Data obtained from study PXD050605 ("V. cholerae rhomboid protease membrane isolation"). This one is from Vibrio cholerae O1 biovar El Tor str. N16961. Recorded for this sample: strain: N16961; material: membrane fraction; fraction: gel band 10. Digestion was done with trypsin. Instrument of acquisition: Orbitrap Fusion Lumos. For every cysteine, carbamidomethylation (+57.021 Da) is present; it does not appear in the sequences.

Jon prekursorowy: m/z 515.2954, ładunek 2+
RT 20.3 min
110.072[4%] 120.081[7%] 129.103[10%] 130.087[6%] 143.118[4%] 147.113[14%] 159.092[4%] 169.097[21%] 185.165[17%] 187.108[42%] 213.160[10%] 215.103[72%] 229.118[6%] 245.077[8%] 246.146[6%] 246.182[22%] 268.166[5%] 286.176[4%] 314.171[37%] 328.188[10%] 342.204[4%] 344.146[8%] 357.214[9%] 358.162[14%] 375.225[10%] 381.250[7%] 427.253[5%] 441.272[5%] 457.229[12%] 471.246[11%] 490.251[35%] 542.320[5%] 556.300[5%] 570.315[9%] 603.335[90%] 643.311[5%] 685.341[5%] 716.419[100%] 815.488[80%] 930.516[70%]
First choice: VDVLIDEVK
Match confidence: high
Modified residues: none
Calculated monoisotopic mass: 1028.5754 Da
Precursor error: +0.8 ppm
Intensity explained: 89%
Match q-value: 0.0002
Protein match: GTPase (VC_A0048, Q9KNB7)
Assignments:
ion	m/z
y1+	147.113
y2+	246.182
y3+	375.225
y4+	490.251
y5+	603.335
y6+	716.419
y7+	815.488
y8+	930.516
b2+	215.103
b3+	314.171
b4+	427.253
y1-H2O+	129.103
y1-NH3+	130.087
y3-H2O+	357.214
a2+	187.108
a3+	286.176
internal VL-CO	185.165
internal VL	213.160
internal ID	229.118
internal DE	245.077
internal DVL	328.188
internal LID	342.204
internal DEV	344.146
internal IDE	358.162
internal DVLI	441.272
internal IDEV	457.229
internal LIDE	471.246